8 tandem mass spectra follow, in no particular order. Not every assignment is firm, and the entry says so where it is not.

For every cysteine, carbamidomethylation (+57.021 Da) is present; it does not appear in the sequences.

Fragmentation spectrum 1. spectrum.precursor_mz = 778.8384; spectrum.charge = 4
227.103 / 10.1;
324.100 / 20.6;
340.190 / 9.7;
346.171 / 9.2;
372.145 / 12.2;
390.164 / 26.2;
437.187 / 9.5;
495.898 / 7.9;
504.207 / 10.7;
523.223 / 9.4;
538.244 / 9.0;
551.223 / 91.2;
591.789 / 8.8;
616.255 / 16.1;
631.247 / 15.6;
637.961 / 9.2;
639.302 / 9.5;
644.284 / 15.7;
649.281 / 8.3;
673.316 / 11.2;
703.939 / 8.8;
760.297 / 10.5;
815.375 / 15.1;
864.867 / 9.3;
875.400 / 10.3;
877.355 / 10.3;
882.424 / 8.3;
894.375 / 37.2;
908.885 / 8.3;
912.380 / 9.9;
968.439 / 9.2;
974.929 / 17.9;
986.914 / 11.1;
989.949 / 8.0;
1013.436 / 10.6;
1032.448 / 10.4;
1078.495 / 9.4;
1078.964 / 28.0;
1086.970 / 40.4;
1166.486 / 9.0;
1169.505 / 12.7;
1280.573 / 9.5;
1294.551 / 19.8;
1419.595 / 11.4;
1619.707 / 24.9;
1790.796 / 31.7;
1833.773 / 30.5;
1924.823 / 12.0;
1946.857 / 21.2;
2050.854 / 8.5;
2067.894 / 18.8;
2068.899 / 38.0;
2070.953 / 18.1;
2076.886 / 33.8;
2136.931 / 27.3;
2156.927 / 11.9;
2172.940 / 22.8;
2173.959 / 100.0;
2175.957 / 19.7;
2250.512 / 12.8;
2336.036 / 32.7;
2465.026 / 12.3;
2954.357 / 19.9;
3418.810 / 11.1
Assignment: YCLNPEYPELSEPTHNHHPHNYYNS
Est. probability: 90%
Competing matches: none
Elemental formula: C138H186N38O44S
Precursor mass error: +1.3 ppm
Share of listed intensity explained: 39%
Bonds covered: 11 of 24
Residues the ladder does not order: Y1-C2, P8-E9, S11-T14, H15-N16, P19-S25
Peak labels:
- b2+, 324.100
- y9+++, 390.164
- b3+, 437.187
- NPEY internal, 504.207
- b4+, 551.223
- b5-NH3+, 631.247
- b6-NH3+, 760.297
- y14-H2O++, 864.867
- y7-NH3+, 877.355
- y7+, 894.375
- y15-NH3++, 908.885
- y8-H2O+, 1013.436
- b17-H2O++, 1032.448
- y18++, 1086.970
- b9+, 1166.486
- y11+, 1419.595
- y15+, 1833.773
- y16+, 1946.857
- y18+, 2172.940
- y19+, 2336.036
- y20+, 2465.026

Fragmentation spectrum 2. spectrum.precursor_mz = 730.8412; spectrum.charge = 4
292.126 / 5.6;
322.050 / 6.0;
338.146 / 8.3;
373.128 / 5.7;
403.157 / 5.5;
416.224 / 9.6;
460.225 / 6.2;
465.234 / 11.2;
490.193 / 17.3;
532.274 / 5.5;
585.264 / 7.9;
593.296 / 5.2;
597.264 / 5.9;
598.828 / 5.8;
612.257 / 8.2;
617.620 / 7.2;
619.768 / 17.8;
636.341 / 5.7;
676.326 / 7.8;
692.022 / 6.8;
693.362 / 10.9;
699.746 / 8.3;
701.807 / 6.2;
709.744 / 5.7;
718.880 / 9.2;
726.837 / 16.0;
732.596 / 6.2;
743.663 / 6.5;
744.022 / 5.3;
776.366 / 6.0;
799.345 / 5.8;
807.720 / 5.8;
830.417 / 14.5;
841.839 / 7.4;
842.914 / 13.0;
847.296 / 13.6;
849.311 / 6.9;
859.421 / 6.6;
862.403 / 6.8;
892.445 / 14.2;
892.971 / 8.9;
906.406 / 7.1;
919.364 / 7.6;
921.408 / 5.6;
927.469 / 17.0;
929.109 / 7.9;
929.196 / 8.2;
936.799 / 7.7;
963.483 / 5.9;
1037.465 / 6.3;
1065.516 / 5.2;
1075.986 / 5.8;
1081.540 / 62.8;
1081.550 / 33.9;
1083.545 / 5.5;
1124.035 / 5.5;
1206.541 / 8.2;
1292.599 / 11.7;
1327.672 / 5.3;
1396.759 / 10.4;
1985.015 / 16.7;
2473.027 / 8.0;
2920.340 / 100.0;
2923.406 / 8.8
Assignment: HEAYGECYKVSCLEIPGPHGP[Oxidation]KGYR
Est. probability: 35%
Competing matches: none
Peak labels:
- b3+, 338.146
- y5+, 636.341
- y6-NH3+, 676.326
- y18+++, 692.022
- y6+, 693.362
- y13++, 718.880
- b13++, 799.345
- y7+, 830.417
- b7+, 847.296
- y8+, 927.469
- b18-NH3++, 1037.465
- y10+, 1081.550
- precursor+, 2920.340

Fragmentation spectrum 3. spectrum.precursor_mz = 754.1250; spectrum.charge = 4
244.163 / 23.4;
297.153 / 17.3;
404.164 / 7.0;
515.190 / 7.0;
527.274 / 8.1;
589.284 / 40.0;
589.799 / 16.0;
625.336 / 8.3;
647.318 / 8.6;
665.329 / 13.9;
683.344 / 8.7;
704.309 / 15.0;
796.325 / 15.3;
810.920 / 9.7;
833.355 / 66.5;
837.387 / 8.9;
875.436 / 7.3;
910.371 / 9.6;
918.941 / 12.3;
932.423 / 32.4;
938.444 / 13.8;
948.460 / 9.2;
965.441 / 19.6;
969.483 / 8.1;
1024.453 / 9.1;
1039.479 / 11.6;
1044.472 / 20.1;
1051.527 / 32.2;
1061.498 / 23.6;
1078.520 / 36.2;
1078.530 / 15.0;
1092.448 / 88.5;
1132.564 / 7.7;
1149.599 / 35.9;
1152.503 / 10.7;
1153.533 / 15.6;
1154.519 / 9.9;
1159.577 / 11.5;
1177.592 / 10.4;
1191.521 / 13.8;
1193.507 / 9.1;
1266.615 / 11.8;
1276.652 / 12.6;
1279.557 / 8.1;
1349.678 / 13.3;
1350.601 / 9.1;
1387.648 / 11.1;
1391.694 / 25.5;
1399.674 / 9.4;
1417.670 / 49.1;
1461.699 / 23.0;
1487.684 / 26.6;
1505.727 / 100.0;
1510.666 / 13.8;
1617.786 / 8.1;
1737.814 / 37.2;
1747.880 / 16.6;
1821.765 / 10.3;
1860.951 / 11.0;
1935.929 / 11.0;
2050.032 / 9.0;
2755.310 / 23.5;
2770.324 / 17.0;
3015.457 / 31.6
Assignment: GNVEHKN[Deamidated]GQLVVDNLEINTYQCKDPK
Est. probability: 75%
Competing matches: GN[Deamidated]VEHKNGQLVVDNLEINTYQCKDPK, probability 15%
The doubt is over which residue is modified.
Peak labels (top candidate):
- y2+, 244.163
- y5+, 647.318
- b6+, 665.329
- b8+, 837.387
- y15++, 918.941
- y7+, 938.444
- b9+, 965.441
- y8+, 1039.479
- b10-NH3+, 1061.498
- b10+, 1078.530
- a11+, 1149.599
- y9+, 1153.533
- b11-H2O+, 1159.577
- b11+, 1177.592
- y10+, 1266.615
- b12+, 1276.652
- b13+, 1391.694
- b14+, 1505.727
- y14+, 1737.814
- b16+, 1747.880
- b17+, 1860.951
- y16+, 1935.929
- b24+, 2770.324

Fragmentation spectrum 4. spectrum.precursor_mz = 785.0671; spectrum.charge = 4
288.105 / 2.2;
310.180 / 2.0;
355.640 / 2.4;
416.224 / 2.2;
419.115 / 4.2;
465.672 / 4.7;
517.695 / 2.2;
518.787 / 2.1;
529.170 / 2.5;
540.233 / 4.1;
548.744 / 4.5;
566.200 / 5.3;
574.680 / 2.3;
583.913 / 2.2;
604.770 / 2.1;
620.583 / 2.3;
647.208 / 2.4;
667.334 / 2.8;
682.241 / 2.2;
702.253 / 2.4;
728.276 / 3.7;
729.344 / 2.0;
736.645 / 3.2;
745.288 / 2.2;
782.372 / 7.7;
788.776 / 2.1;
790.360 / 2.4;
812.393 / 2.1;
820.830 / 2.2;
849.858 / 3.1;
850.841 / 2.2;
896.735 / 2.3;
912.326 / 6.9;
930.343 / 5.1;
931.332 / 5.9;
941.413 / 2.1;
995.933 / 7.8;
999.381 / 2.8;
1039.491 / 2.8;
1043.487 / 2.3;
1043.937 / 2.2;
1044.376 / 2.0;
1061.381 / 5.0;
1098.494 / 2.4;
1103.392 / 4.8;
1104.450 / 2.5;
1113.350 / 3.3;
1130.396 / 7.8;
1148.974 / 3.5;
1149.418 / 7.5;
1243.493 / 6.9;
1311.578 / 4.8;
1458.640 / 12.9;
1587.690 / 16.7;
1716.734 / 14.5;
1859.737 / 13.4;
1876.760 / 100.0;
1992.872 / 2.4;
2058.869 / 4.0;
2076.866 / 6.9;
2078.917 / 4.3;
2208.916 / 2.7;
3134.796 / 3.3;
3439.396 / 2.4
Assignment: STCHNQN[Deamidated]SMSICEEFSQQADDKGCFR
Est. probability: 75%
Competing matches: STCHN[Deamidated]QNSMSICEEFSQQADDKGCFR, probability 5%
The doubt is over which residue is modified.
Peak labels (top candidate):
- b6-H2O++, 355.640
- b8++, 465.672
- y9-NH3++, 540.233
- y9++, 548.744
- b10-NH3++, 566.200
- y5+, 667.334
- b12-H2O++, 702.253
- b6+, 728.276
- y18+++, 736.645
- y6+, 782.372
- y14-H2O++, 849.858
- b8-H2O+, 912.326
- b8+, 930.343
- b9+, 1061.381
- y18++, 1104.450
- b10-H2O+, 1130.396
- b11-H2O+, 1243.493
- y11+, 1311.578
- y12+, 1458.640
- y13+, 1587.690
- y14+, 1716.734
- y15-NH3+, 1859.737
- y15+, 1876.760
- y17-H2O+, 2058.869
- y17+, 2076.866

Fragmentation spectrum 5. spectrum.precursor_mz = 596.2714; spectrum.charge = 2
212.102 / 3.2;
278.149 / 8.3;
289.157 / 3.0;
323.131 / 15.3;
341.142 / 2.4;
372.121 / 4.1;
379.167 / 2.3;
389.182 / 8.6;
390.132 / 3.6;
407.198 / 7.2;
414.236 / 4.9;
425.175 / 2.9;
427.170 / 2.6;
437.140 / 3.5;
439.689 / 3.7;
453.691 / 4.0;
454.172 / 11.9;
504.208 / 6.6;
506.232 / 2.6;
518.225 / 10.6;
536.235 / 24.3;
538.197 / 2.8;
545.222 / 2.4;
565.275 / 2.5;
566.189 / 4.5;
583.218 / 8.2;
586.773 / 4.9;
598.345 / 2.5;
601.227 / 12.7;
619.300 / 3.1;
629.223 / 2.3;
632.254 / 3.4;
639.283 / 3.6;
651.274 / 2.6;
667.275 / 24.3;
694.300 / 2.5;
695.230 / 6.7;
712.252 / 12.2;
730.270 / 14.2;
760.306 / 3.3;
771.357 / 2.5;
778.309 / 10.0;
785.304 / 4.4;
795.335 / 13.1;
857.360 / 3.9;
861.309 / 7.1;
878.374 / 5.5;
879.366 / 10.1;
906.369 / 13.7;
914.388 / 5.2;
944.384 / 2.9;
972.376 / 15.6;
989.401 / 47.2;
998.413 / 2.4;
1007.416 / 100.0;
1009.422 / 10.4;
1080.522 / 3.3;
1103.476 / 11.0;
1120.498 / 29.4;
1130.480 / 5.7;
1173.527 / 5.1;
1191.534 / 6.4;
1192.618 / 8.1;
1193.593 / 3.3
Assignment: ALET[Dehydrated]QMEEMK
Est. probability: 85%
Competing matches: none
Elemental formula: C49H82N12O18S2
Precursor mass error: -2.4 ppm
Share of listed intensity explained: 61%
Bonds covered: 8 of 9
Residues the ladder does not order: M9-K10
Peak labels:
- T[Dehydrated]Q internal, 212.102
- y2+, 278.149
- ET[Dehydrated]Q-H2O internal, 323.131
- ET[Dehydrated]Q internal, 341.142
- MEE-H2O internal, 372.121
- y3-H2O+, 389.182
- MEE internal, 390.132
- y3+, 407.198
- y7++, 439.689
- y8++, 504.208
- y4-H2O+, 518.225
- y4+, 536.235
- b6-NH3+, 639.283
- y5+, 667.275
- y6-NH3+, 778.309
- y6+, 795.335
- y7+, 878.374
- b8+, 914.388
- y8-H2O+, 989.401
- y8+, 1007.416
- y9-NH3+, 1103.476
- y9+, 1120.498
- precursor+, 1191.534

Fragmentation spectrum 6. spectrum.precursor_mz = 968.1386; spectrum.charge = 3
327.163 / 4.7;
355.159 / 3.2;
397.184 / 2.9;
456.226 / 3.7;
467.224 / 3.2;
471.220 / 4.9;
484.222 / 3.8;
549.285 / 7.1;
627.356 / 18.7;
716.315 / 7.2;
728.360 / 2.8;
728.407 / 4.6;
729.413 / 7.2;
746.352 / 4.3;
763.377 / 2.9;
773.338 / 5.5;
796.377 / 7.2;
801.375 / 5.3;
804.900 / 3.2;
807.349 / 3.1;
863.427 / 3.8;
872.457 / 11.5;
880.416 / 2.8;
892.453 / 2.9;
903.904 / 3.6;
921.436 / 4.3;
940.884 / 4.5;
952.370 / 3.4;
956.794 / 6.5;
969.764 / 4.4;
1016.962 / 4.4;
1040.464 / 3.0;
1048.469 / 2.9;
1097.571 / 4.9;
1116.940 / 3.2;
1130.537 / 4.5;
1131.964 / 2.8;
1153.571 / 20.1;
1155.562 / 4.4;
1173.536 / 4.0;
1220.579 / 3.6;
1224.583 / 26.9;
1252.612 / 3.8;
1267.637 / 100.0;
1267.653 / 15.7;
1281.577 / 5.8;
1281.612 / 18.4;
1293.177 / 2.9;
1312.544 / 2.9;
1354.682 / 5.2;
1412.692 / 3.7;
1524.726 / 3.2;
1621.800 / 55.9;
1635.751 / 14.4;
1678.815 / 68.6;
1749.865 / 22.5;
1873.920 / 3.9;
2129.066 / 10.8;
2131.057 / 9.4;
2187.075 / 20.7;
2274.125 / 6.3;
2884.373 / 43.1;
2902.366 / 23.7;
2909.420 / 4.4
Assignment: GPTGSAGTSGPP[Oxidation]GLAGPP[Oxidation]GSP[Oxidation]GPQGSTGPQGIR
Est. probability: 35%
Competing matches: none
Peak labels:
- SGPP[Oxidation] internal, 355.159
- b6+, 471.220
- y11++, 549.285
- y6+, 627.356
- b9+, 716.315
- y7+, 728.407
- b10+, 773.338
- y9+, 872.457
- b13+, 1040.464
- y11+, 1097.571
- b14+, 1153.571
- b15+, 1224.583
- y13+, 1267.637
- b16+, 1281.612
- y14+, 1354.682
- y16+, 1524.726
- y17+, 1621.800
- b20+, 1635.751
- y18+, 1678.815
- y19+, 1749.865
- y24+, 2187.075
- y25+, 2274.125

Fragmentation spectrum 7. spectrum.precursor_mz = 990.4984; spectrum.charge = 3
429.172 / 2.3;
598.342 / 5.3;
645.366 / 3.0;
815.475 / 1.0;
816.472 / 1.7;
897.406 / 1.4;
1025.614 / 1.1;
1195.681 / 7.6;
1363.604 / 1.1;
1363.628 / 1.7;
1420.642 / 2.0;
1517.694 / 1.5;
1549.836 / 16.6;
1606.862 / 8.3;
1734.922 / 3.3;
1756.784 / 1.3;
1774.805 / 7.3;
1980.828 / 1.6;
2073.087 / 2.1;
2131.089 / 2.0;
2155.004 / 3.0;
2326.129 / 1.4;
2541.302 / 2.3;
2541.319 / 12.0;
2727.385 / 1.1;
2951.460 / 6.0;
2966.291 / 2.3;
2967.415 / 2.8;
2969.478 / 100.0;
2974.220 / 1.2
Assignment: GDAGQPGEKGPP[Oxidation]GAQGPP[Oxidation]GSP[Oxidation]GPLGIAGLTGAR
Est. probability: 35%
Competing matches: none
Peak labels:
- b5+, 429.172
- y13++, 598.342
- y7+, 645.366
- y9+, 815.475
- b10+, 897.406
- y11+, 1025.614
- y13+, 1195.681
- b15+, 1363.628
- b16+, 1420.642
- b17+, 1517.694
- y17+, 1549.836
- y18+, 1606.862
- y19+, 1734.922
- b20-H2O+, 1756.784
- b20+, 1774.805
- y23+, 2073.087
- b24+, 2155.004
- y28+, 2541.302
- precursor+, 2969.478

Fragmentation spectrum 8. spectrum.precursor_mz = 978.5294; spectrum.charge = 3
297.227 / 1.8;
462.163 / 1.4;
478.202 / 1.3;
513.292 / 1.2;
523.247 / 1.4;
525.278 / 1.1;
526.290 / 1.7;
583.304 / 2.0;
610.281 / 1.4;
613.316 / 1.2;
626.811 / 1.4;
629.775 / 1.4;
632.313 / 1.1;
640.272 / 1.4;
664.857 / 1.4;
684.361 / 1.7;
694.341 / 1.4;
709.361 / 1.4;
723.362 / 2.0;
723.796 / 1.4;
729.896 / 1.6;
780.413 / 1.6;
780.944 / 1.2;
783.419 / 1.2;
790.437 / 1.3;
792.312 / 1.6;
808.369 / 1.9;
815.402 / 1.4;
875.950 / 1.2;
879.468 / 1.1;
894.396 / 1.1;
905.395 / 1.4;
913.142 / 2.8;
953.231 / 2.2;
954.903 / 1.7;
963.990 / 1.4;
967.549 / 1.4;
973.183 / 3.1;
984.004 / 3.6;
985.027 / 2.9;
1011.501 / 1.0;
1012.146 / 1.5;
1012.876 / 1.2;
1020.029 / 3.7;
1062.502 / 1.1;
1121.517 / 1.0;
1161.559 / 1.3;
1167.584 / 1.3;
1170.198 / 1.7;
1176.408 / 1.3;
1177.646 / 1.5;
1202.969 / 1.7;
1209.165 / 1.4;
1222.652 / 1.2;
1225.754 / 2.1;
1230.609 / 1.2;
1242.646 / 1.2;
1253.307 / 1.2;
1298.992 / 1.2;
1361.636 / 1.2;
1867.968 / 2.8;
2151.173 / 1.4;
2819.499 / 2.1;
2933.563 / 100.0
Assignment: no peptide assigned

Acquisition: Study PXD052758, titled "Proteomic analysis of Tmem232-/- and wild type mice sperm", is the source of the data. Species: Mus musculus. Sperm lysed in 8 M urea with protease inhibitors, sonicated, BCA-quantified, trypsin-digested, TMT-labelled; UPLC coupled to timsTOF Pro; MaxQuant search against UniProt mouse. Enzyme used for proteolysis: trypsin. Note that the instrument was timsTOF Pro. Fragment peaks have been charge-reduced to 1+ wherever their charge could be determined.